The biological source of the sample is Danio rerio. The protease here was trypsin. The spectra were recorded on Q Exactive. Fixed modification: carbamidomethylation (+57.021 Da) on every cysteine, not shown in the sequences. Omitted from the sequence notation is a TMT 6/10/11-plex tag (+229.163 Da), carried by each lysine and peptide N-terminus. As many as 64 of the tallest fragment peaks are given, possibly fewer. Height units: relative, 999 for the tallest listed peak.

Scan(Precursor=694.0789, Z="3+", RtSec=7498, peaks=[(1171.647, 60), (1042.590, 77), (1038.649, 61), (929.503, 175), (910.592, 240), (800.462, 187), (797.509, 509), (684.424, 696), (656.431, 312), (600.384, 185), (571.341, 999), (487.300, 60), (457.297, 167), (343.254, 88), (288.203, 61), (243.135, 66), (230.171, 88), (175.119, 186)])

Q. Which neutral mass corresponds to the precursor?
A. Multiplying (m/z − 1.00728) by 3 gives a neutral mass of 2079.215 Da.

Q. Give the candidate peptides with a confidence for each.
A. {"LNNIIIQLEAELAQLR": "almost certain"}

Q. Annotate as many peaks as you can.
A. 175.119 = y1; 230.171 = cleaved tag; 243.135 = internal LE; 288.203 = y2; 343.254 = b1; 457.297 = b2; 487.300 = y4; 571.341 = b3; 600.384 = y5; 656.431 = a4; 684.424 = b4; 797.509 = b5; 800.462 = y7; 910.592 = b6; 929.503 = y8; 1038.649 = b7; 1042.590 = y9

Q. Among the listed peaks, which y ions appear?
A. y1, y2, y4, y5, y7, y8 and y9.

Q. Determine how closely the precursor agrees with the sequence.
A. Against the calculated m/z of 694.0824, the error is -5.1 ppm.

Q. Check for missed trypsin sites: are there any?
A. Zero missed sites.